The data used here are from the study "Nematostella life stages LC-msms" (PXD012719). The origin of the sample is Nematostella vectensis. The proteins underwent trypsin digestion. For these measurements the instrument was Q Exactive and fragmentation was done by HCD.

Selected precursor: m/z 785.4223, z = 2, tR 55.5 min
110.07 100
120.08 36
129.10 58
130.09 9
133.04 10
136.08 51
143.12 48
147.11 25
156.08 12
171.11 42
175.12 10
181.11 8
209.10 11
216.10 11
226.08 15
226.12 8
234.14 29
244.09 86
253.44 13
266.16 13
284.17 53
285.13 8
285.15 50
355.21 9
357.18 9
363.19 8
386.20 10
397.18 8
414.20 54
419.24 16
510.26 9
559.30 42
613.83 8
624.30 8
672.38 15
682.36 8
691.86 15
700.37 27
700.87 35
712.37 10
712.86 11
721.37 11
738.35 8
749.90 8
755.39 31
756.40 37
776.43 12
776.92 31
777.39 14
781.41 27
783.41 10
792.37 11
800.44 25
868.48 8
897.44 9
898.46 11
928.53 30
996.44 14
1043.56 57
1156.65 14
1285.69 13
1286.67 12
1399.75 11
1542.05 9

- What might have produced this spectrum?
  AVNEIDKQLGFAHK, very strong, 99%

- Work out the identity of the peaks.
    147.11 y1+ +K
  284.17 y2+ +H
  355.21 y3+ +A
  559.30 y5+ +GF
  672.38 y6+ +L
  800.44 y7+ +Q
  928.53 y8+ +K
  1043.56 y9+ +D
  1156.65 y10+ +I
  1285.69 y11+ +E
  1399.75 y12+ +N
  700.37 y12++
  749.90 y13++ +V
  171.11 b2+ +AV
  285.15 b3+ +N
  414.20 b4+ +E
  898.46 b8+
  1286.67 b12+
  712.37 b13++ +H
  129.10 y1-H2O+
  130.09 y1-NH3+
  266.16 y2-H2O+
  783.41 y7-NH3+
  691.86 y12-NH3++
  397.18 b4-NH3+
  510.26 b5-NH3+
  624.30 b6-H2O+
  143.12 a2+
  386.20 a4+
  776.43 precursor-H2O++
  776.92 precursor-NH3++
  181.11 internal AH-CO
  209.10 internal AH
  216.10 internal NE-CO
  226.08 internal NE-H2O
  244.09 internal NE
  357.18 internal NEI
  110.07 Imm-H
  120.08 Imm-F
  700.87 y12++ 13C
  712.86 b13++ 13C

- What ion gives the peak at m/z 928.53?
  The ion observed at m/z 928.53 is y8+. It represents the last 8 residues (KQLGFAHK), charge 1+.

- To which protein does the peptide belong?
  Three-domain arginine kinase (I0FXI8), residues 973 to 986 (other genes whose proteins hold it: 1).

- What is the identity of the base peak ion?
  That peak, m/z 110.07, is Imm-H: the immonium ion of histidine.

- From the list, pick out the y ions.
  y1, y2, y3, y5, y6, y7, y8, y9, y10, y11, y12 and y13.